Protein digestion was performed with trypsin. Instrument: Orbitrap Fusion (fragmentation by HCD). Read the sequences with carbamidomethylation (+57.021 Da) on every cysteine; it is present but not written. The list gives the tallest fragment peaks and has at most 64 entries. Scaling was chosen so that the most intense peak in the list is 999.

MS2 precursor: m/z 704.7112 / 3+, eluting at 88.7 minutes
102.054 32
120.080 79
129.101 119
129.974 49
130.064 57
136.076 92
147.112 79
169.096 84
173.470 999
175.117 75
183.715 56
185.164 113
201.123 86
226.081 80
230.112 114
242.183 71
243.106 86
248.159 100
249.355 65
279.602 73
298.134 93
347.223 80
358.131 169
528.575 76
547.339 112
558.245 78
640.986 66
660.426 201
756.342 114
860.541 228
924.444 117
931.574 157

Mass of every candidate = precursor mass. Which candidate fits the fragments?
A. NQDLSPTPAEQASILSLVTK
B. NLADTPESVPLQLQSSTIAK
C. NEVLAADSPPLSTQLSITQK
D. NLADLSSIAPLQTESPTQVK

A. Matched b and y ions: 12 for A, 1 for B, 1 for C and 1 for D.

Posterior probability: 99%
Labelled peaks:
* 102.05 = imm(E)
* 129.10 = y1-H2O
* 147.11 = y1
* 169.10 = internal-PA
* 201.12 = internal-LS
* 226.08 = b2-NH3
* 243.11 = b2
* 248.16 = y2
* 298.13 = internal-PAE
* 347.22 = y3
* 358.13 = b3
* 547.34 = y5
* 558.25 = b5
* 660.43 = y6
* 756.34 = b7
* 860.54 = y8
* 924.44 = b9
* 931.57 = y9